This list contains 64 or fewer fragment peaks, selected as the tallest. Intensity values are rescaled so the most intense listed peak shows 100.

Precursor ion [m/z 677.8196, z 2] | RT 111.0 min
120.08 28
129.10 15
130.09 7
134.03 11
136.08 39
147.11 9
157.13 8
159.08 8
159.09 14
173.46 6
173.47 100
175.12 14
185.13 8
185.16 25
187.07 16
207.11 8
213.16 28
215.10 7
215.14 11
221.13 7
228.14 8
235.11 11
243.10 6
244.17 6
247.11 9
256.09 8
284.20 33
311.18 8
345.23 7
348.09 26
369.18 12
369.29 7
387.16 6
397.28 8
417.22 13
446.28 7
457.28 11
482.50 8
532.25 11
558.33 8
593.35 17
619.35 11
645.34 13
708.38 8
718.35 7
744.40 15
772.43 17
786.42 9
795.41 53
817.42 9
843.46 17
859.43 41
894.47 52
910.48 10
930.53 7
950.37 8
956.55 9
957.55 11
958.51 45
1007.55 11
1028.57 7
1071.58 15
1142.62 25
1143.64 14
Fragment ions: 175.12 [y1]; 345.23 [y3]; 446.28 [y4]; 593.35 [y5]; 708.38 [y6]; 795.41 [y7]; 894.47 [y8]; 1007.55 [y9]; 187.07 [b2]; 348.09 [b3]; 159.08 [a2]; 120.08 [Imm-F]
Best match: GEC[+58.0055]IVSDFTIGR (99%)
Mods: carboxymethylation on C3 | Monoisotopic mass: 1353.6235 Da | Error: +0.9 ppm | Intensity explained: 24% | Neutral mass: 1353.625 Da | Stretches of unproven order: G1-E2, I10-G11
Probable co-eluting peptide: LVAIVDVIDQNR [z=2] - 213.16 [b2]; 284.20 [b3]; 397.28 [b4]; 417.22 [y3]; 532.25 [y4]; 645.34 [y5]; 744.40 [y6]; 859.43 [y7]; 958.51 [y8]; 1071.58 [y9]; 1142.62 [y10]

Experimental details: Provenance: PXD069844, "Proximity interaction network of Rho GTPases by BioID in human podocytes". The sample is from Homo sapiens. Sample conditions: material: immortalized podocytes, streptavidin pulldown; treatment: BioID bait Rac1; genotype: nucleotide-free mutant. Protease used: trypsin. The instrument used was Orbitrap Fusion.